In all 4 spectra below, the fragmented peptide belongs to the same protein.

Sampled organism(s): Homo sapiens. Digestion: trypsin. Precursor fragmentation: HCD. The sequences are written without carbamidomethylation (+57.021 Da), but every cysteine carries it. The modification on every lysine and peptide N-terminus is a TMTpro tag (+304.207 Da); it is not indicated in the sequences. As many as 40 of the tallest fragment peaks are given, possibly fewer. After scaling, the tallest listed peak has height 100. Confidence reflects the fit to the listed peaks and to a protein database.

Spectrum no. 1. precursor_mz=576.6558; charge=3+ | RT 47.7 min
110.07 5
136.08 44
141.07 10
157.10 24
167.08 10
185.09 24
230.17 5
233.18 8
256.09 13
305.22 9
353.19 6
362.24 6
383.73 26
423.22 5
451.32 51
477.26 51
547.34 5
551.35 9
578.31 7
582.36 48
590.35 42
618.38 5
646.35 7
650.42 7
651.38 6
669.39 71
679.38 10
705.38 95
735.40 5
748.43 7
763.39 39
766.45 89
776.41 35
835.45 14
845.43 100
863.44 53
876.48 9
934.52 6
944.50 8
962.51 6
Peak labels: 845.43 b6-H2O, 705.38 b4, 766.45 y4, 669.39 y3, 863.44 b6, 477.26 b2, 451.32 y1, 582.36 y2, 590.35 b3, 776.41 b5, 383.73 y4++, 185.09 int(PS), 157.10 int(PS-CO), 835.45 a6, 167.08 int(PS-H2O), 305.22 cleaved tag, 944.50 b7-H2O, 934.52 a7, 962.51 b7, 651.38 y3-H2O, 362.24 b1
Proposed sequence: GDLDASVPSMK
Confidence in the match: 0.99

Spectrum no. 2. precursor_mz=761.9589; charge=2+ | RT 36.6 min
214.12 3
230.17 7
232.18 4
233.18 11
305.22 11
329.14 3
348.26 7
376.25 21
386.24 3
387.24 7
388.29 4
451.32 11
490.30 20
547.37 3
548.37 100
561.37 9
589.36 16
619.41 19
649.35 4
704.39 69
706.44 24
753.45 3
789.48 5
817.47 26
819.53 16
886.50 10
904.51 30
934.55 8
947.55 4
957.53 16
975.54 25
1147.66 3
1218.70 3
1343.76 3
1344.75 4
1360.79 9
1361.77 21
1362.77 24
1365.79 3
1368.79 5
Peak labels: 548.37 y2, 704.39 b4, 904.51 b6, 817.47 b5, 975.54 b7, 706.44 y4, 376.25 b1, 490.30 b2, 619.41 y3, 957.53 b7-H2O, 589.36 b3, 819.53 y5, 305.22 cleaved tag, 451.32 y1, 886.50 b6-H2O, 561.37 a3, 934.55 y6, 348.26 a1, 789.48 a5, 947.55 a7, 1147.66 y8, 329.14 int(NVD), 753.45 p-NH3++, 214.12 int(NV)
Proposed sequence: ANVDISAPK
Confidence in the match: 0.99

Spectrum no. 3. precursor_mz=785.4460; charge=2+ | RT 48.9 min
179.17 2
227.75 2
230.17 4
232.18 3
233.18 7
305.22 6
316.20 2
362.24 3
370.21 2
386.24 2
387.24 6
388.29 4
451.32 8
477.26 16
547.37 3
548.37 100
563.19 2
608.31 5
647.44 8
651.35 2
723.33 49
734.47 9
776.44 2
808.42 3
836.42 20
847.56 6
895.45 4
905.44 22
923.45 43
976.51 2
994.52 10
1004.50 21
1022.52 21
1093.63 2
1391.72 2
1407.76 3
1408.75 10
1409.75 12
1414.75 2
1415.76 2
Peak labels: 548.37 y2, 723.33 b4, 923.45 b6, 905.44 b6-H2O, 1022.52 b7, 1004.50 b7-H2O, 836.42 b5, 477.26 b2, 994.52 a7, 734.47 y4, 647.44 y3, 451.32 y1, 847.56 y5, 305.22 cleaved tag, 608.31 b3, 895.45 a6, 808.42 a5, 362.24 b1, 1093.63 y7, 776.44 p-H2O++
Proposed sequence: GDMDISVPK
Confidence in the match: 0.99

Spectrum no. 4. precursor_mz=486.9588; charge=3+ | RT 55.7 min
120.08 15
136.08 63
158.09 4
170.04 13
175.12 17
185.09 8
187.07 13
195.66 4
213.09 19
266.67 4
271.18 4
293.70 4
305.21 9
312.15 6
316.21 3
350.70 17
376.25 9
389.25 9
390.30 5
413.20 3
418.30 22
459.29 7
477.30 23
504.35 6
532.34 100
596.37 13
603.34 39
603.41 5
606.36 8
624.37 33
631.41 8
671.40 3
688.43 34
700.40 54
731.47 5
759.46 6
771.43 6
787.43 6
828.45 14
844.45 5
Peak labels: 532.34 b2, 700.40 y6, 603.34 y5, 688.43 b4, 418.30 b1, 213.09 int(PD), 175.12 y1, 350.70 y6++, 828.45 y8, 389.25 y3, 305.21 cleaved tag, 185.09 int(PD-CO), 631.41 b3, 771.43 y7, 312.15 int(PDV), 759.46 b5, 504.35 a2, 603.41 a3, 390.30 a1, 731.47 a5, 271.18 y2-NH3, 158.09 y1-NH3, 413.20 int(PDVT), 671.40 b4-NH3
Proposed sequence: LNVGAPDVTLR
Confidence in the match: 0.99

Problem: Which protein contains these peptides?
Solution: Neuroblast differentiation-associated protein AHNAK (AHNAK, Q09666).